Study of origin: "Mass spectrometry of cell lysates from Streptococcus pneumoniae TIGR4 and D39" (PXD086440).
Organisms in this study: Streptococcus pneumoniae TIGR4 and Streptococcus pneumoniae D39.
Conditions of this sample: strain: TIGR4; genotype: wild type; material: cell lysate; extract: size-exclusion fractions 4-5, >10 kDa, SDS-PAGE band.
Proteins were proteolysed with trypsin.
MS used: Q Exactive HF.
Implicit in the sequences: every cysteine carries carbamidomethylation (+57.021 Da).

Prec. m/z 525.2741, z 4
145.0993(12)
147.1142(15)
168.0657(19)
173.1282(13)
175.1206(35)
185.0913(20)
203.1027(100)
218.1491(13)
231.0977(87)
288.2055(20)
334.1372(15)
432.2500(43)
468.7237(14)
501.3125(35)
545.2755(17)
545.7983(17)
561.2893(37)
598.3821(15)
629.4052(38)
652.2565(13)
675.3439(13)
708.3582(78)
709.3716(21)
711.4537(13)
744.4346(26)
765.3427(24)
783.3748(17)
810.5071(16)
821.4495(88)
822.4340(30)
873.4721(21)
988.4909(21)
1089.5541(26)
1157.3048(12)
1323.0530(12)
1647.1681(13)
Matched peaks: y1 at 175.1206, y2 at 288.2055, y4 at 501.3125, y5 at 629.4052, y6 at 744.4346, y7 at 873.4721, y8 at 988.4909, y9 at 1089.5541, y9 2+ at 545.2755, b8 at 783.3748, b7-H2O at 652.2565, b8-H2O at 765.3427
Call: GSEAHSTIILTDEDKNVLR, 0.99
Chemical formula: C88H148N26O33
Monoisotopic mass: 2097.0702 Da
Mass error: -1.4 ppm
Matched intensity: 29%
Protein match: UPF0371 protein SPD_0310 (SPD_0310, Q04MC1)
Organism: Streptococcus pneumoniae
Measured neutral mass: 2097.067 Da
Order not fixed by the main ion series: G1-I8, N16-V17